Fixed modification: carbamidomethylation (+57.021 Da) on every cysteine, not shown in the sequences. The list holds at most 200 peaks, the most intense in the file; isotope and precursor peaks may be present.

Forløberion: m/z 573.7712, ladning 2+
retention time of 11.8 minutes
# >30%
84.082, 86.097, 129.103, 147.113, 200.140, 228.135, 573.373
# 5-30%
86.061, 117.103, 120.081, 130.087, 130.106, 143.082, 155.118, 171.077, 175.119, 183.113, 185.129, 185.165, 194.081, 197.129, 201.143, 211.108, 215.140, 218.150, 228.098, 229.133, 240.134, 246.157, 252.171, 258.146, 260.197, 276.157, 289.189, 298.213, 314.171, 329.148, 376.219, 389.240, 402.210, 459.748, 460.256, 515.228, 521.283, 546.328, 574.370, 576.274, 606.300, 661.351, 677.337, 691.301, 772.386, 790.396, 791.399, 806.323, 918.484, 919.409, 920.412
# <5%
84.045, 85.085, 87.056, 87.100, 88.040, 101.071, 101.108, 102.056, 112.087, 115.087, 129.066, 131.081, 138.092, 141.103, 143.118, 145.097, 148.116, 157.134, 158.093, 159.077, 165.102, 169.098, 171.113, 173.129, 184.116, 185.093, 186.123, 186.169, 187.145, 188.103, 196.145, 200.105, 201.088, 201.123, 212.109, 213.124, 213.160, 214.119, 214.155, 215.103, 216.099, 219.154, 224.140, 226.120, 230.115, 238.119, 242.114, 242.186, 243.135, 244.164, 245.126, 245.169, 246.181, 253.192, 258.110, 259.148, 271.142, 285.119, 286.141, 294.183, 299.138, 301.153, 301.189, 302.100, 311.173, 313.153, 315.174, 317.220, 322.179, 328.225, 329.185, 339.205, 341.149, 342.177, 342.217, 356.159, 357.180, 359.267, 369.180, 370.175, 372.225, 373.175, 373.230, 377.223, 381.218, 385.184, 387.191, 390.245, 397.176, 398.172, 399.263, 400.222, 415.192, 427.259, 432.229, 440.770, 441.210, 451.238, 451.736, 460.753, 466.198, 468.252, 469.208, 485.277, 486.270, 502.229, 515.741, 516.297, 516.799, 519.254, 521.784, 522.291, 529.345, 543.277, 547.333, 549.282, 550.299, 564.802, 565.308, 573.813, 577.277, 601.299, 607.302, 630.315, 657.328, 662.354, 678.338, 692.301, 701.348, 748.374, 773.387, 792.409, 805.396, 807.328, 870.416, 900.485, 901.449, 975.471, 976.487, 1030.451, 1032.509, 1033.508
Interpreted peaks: y_1 +R 175.12; y_2 +A 246.16; y_4 +GE 432.23; y_5 +S 519.25; y_6 +G 576.27; y_7 +D 691.30; y_8 +D 806.32; y_9 +I 919.41; b_2 +VQ 228.14; y_1-NH3 158.09; y_2-NH3 229.13; y_4-NH3 415.19; y_5-NH3 502.23; y_10-NH3 1030.45; y_10-H2O^2+ 515.23; b_2-NH3 211.11; a_2 200.14; internal GEA 258.11; internal QID 357.18; Imm-E-H2O 84.05; Imm-L/I 86.10; Imm-D 88.04; Imm-Q 101.07; Imm-E 102.06; Imm-R-NH3 112.09; Imm-L/I isotope 87.10; a_2 isotope 201.14; b_2-NH3 isotope 212.11; y_6 isotope 577.28; y_7 isotope 692.30; y_8 isotope 807.33; y_9 isotope 920.41
Proposed sequence: VQIDDGSGEAR 0.99
Modified residues: none; Theoretical neutral mass: 1145.5313 Da; Precursor error: -3.0 ppm; Stretches of unproven order: V1-Q2, G8-E9

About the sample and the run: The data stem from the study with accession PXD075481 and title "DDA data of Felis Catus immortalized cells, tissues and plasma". The sample was prepared from Felis catus. Sample details: material: brain tissue; health: healthy. Protease: trypsin. Acquisition: HCD on Q Exactive HF.